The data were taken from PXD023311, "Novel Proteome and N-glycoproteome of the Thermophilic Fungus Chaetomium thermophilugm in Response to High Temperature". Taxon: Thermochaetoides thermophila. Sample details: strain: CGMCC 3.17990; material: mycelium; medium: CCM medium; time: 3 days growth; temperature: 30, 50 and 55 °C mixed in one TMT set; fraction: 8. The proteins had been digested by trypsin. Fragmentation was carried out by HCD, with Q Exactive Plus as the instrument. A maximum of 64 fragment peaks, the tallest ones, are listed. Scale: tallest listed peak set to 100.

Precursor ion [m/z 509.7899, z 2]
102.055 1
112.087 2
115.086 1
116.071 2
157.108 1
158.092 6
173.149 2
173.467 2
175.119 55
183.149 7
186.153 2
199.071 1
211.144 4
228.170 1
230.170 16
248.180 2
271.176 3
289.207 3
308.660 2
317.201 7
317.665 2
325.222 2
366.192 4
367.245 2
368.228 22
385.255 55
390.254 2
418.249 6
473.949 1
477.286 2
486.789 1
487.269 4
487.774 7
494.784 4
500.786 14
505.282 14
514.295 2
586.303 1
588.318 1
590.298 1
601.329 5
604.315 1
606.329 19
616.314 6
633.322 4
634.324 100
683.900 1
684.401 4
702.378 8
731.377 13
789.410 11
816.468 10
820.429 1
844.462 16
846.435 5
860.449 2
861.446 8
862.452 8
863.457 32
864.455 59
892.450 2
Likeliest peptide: [TMT6plex]-STSEPIR
Assignment confidence: 99%
PTMs: a TMT 6/10/11-plex tag on the N-terminus
Monoisotopic mass: 1017.5658 Da
Precursor error: -0.5 ppm
Matched intensity: 69%
Bond coverage: 6 of 6
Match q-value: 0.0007
Protein's organism: Chaetomium thermophilum
Order not fixed by the main ion series: none
Peak assignments: y1 175.119, y3 385.255, y4 514.295, y5 601.329, y6 702.378, b1 317.201, b2 418.249, b3 505.282, b4 634.324, b5 731.377, b6 844.462, y1-H2O 157.108, y1-NH3 158.092, y2-NH3 271.176, y3-H2O 367.245, y3-NH3 368.228, b3-H2O 487.269, b4-H2O 616.314, a1 289.207, a2 390.254, a3 477.286, a4 606.329, a6 816.468, precursor-H2O^2+ 500.786, int(PI-CO) 183.149, int(PI) 211.144, E immonium 102.055, R-NH3 immonium 112.087, whole tag 230.170